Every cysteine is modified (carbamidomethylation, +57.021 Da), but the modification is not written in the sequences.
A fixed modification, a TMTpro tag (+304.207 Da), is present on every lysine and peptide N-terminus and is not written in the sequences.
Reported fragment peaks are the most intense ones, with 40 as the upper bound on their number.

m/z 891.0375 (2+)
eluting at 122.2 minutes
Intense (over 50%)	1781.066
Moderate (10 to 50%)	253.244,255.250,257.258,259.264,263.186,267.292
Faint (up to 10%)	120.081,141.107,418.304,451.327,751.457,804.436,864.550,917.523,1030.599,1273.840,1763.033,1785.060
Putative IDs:
1. LQEEIINSVK	good
Chemical formula: C67[13C]14H139N15[15N]4O24
Calculated mass: 1780.0591 Da
Share of listed intensity explained: 42%
Bonds covered: 5 of 9
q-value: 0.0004
Precursor neutral mass: 1780.060 Da
Peaks accounted for: 418.304 b1, 451.327 y1, 751.457 y4, 804.436 b4, 864.550 y5, 917.523 b5, 1030.599 b6, 1781.066 parent

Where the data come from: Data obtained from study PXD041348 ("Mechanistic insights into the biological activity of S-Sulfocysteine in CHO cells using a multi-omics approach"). The sample was obtained from Cricetulus griseus. Digestion protease: trypsin. Run on timsTOF Pro.